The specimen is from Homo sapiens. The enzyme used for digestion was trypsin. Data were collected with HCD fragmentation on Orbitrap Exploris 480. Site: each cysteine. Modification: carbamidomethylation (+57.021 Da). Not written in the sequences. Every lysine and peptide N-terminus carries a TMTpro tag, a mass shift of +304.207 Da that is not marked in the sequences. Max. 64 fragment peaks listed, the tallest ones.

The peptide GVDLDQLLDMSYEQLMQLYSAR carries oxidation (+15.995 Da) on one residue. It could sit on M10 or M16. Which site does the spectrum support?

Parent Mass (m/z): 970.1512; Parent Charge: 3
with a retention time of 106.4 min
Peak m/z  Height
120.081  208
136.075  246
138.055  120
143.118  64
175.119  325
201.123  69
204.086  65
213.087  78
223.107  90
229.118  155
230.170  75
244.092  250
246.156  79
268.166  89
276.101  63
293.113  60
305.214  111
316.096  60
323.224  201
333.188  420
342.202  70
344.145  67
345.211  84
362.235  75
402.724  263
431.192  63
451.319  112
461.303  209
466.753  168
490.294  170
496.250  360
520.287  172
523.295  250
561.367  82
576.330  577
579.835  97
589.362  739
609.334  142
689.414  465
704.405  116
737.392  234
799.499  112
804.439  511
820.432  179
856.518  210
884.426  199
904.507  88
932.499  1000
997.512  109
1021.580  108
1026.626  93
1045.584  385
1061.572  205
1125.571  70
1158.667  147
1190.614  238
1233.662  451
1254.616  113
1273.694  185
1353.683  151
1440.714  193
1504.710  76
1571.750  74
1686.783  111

What is seen for y7 at 884.426, y8 at 997.512 and y10 at 1254.616 fits M16 and does not fit M10. Site assignment: M16 (GVDLDQLLDMSYEQLM[+15.9949]QLYSAR).

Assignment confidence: high
Peak identities: 136.08 immonium Y, 175.12 y1, 201.12 internal DL-CO, 229.12 internal DL, 244.09 internal DQ, 246.16 y2, 276.10 internal M[+15.9949]Q, 293.11 internal YE, 305.21 cleaved tag, 333.19 y3, 342.20 internal LLD, 344.15 internal DLD, 362.24 b1, 461.30 b2, 496.25 y4, 576.33 b3, 609.33 y5, 689.41 b4, 737.39 y6, 804.44 b5, 820.43 y7-CH4SO, 884.43 y7, 904.51 a6, 932.50 b6, 997.51 y8, 1045.58 b7, 1061.57 y9-CH4SO, 1125.57 y9, 1158.67 b8, 1190.61 y10-CH4SO, 1254.62 y10, 1273.69 b9, 1353.68 y11-CH4SO, 1440.71 y12-CH4SO, 1504.71 y12, 1571.75 y13-CH4SO, 1686.78 y14-CH4SO